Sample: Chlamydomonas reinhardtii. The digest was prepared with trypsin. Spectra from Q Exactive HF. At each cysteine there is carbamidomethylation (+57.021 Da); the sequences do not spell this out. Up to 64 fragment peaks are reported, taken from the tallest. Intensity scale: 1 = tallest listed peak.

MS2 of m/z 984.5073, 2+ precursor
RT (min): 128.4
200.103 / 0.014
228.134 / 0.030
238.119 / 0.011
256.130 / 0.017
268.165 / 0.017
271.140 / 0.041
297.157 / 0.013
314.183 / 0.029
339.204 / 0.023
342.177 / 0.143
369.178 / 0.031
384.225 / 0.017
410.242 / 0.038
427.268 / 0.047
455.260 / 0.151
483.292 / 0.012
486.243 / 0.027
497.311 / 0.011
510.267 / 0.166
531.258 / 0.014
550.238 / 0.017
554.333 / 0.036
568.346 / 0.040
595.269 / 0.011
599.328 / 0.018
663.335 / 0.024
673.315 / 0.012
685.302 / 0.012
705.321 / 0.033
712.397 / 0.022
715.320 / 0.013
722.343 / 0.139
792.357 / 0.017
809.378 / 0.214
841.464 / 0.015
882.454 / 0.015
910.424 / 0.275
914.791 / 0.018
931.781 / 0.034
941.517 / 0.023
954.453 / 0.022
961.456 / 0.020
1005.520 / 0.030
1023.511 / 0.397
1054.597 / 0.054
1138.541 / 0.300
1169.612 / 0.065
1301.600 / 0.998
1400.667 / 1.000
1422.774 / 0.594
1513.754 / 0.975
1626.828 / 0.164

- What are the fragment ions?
  - 510.267: y4
- 722.343: y6 +PD
- 809.378: y7 +S
- 910.424: y8 +T
- 1023.511: y9 +I
- 1138.541: y10 +D
- 1301.600: y11 +Y
- 1400.667: y12 +V
- 1513.754: y13 +I
- 1626.828: y14 +I
- 200.103: b3 +GAA
- 271.140: b4 +A
- 342.177: b5 +A
- 455.260: b6 +I
- 568.346: b7 +I
- 705.321: y6-NH3
- 792.357: y7-NH3
- 314.183: a5
- 427.268: a6

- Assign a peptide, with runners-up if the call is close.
    GAAAAIIVYDITSPDSFTR (confident, 99%)